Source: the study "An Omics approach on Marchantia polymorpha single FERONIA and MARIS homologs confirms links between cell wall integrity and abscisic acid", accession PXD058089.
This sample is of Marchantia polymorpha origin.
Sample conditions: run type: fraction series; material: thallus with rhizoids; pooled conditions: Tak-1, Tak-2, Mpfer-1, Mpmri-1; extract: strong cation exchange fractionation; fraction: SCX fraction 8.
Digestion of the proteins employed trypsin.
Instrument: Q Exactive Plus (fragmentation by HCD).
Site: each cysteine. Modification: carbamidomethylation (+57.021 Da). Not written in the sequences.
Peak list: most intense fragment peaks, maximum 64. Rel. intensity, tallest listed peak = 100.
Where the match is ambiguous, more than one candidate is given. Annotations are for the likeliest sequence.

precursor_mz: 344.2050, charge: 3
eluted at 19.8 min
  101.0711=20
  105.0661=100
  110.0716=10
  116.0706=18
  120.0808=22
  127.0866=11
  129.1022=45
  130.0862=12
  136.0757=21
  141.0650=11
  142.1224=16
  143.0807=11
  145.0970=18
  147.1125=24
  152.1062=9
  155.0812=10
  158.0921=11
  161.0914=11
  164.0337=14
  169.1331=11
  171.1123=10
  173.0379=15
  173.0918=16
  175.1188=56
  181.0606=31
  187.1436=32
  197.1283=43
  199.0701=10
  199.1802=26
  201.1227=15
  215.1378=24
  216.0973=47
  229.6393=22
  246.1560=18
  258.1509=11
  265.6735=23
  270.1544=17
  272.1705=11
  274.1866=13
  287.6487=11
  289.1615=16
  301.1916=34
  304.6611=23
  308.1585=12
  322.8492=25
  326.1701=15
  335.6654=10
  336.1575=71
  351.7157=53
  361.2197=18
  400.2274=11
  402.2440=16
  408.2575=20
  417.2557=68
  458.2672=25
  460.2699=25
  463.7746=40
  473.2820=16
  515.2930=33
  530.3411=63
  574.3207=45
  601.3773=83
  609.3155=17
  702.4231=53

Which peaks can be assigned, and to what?
| m/z | ion |
|---|---|
| 147.11 | y(1) |
| 417.26 | y(3) |
| 530.34 | y(4) |
| 265.67 | y(4)^2 |
| 601.38 | y(5) |
| 301.19 | y(5)^2 |
| 702.42 | y(6) |
| 351.72 | y(6)^2 |
| 408.26 | y(7)^2 |
| 216.10 | b(2) |
| 129.10 | y(1)-H2O |
| 130.09 | y(1)-NH3 |
| 400.23 | y(3)-NH3 |
| 463.77 | y(8)-NH3^2 |
| 199.07 | b(2)-NH3 |
| 101.07 | imm Q |

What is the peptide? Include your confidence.
SQLTAINRK
Assignment confidence: near certain
Could also be: none close

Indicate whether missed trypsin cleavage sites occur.
The count is 1, after R8.

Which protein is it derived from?
V-type proton ATPase subunit C (AXG93_523s1180, A0A176VX99), residues 148 to 156 (shared; other genes: 1).